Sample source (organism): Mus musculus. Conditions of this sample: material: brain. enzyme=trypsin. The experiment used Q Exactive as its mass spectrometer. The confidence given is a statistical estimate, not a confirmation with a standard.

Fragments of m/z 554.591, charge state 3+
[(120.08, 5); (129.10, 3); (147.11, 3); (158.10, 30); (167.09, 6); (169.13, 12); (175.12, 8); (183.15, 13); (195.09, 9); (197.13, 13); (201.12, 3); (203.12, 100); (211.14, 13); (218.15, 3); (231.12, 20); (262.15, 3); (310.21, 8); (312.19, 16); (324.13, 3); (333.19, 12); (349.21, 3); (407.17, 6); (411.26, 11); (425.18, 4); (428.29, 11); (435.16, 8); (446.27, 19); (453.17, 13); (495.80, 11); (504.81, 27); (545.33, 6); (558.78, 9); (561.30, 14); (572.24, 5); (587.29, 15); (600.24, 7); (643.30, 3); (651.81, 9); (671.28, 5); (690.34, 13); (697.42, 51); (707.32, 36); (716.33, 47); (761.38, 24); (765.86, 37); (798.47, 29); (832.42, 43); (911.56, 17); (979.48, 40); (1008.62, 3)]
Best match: MVEEGHFAAEDIASR
Certainty: confident, 99%
PTMs: none; Elemental formula: C70H108N20O25S; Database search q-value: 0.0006; Protein's organism: Mus musculus; Measured neutral mass: 1660.751 Da
Ion assignments: y1 = 175.12 | y2 = 262.15 | y3 = 333.19 | y4 = 446.27 | y5 = 561.30 | y6 = 690.34 | y7 = 761.38 | y8 = 832.42 | y9 = 979.48 | y10++ = 558.78 | y11++ = 587.29 | y12++ = 651.81 | y13++ = 716.33 | y14++ = 765.86 | b2 = 231.12 | y12-NH3++ = 643.30 | y13-H2O++ = 707.32 | a2 = 203.12 | int. GH-CO = 167.09 | int. GH = 195.09 | int. EGH = 324.13 | int. EEGH = 453.17 | immonium F = 120.08